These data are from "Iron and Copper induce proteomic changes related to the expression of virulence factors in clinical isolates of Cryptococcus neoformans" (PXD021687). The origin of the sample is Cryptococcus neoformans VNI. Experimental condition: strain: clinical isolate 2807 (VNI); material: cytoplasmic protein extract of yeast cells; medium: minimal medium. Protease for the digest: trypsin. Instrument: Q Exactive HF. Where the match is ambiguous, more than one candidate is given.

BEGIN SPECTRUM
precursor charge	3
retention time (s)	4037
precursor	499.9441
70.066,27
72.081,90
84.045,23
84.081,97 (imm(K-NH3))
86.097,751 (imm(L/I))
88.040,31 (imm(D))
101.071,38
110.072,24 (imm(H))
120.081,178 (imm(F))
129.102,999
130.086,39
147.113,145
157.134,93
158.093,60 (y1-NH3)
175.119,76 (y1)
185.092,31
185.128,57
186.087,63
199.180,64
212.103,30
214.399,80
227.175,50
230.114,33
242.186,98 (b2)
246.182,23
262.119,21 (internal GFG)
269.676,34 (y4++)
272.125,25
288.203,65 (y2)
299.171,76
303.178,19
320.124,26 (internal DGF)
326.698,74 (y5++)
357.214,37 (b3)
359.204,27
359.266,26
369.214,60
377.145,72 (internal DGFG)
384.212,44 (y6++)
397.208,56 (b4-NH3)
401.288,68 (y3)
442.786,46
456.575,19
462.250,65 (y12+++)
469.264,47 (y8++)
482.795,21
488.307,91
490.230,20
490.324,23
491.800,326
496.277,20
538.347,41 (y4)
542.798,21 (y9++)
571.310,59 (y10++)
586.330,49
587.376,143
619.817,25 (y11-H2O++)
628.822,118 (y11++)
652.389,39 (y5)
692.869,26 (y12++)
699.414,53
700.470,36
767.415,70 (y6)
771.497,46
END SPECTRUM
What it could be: {"IKDGFGLDNHLLR": 0.99}
Modified residues: none | Formula: C67H108N20O19 | Theoretical neutral mass: 1496.8100 Da | Precursor mass error: +0.3 ppm | Precursor neutral mass: 1496.810 Da | Residues whose order the peaks leave open: G6-L7